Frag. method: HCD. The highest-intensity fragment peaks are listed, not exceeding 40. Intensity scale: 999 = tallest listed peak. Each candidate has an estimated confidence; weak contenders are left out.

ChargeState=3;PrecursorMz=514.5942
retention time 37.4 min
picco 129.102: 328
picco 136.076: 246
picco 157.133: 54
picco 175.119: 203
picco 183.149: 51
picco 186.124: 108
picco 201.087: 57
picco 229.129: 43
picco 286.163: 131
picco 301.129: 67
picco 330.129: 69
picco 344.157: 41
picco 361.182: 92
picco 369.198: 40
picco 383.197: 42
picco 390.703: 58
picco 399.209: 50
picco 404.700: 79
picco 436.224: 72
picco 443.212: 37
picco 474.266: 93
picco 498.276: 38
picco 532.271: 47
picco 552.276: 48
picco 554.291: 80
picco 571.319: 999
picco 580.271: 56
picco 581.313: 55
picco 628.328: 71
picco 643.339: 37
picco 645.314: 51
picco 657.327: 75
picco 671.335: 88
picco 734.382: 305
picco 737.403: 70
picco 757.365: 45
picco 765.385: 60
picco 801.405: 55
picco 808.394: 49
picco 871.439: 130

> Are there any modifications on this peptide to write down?
Yes (carbamylation on the N-terminus).

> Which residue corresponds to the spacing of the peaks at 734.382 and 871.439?
That is a gap of 137.057, so it matches histidine (H) (residue mass 137.059).

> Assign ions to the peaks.
175.119 = y(1) +R, 361.182 = y(3) +GE, 474.266 = y(4) +L, 571.319 = y(5) +P, 286.163 = y(5)^2+, 734.382 = y(6) +Y, 871.439 = y(7) +H, 436.224 = y(7)^2+, 657.327 = y(11)^2+, 229.129 = b(2) +[Carbamyl]-GK, 671.335 = b(6), 808.394 = b(7) +H, 404.700 = b(7)^2+, 344.157 = y(3)-NH3, 554.291 = y(5)-NH3, 643.339 = a(6), 201.087 = internal AE, 301.129 = internal HY, 330.129 = internal AEE, 443.212 = internal AEEL, 136.076 = immonium Y

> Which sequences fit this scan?
[Carbamyl]-GKAEELHYPLGER
Match probability: 0.99

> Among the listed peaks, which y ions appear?
y1, y3, y4, y5, y6, y7 and y11.

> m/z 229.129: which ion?
The peak at m/z 229.129 comes from b(2), that is, the first 2 residues (GK), charge 1+.

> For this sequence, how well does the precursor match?
Calculated m/z: 514.5951; error: -1.7 ppm.

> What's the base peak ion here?
Assignment for m/z 571.319: y(5), i.e. the last 5 residues (PLGER), charge 1+.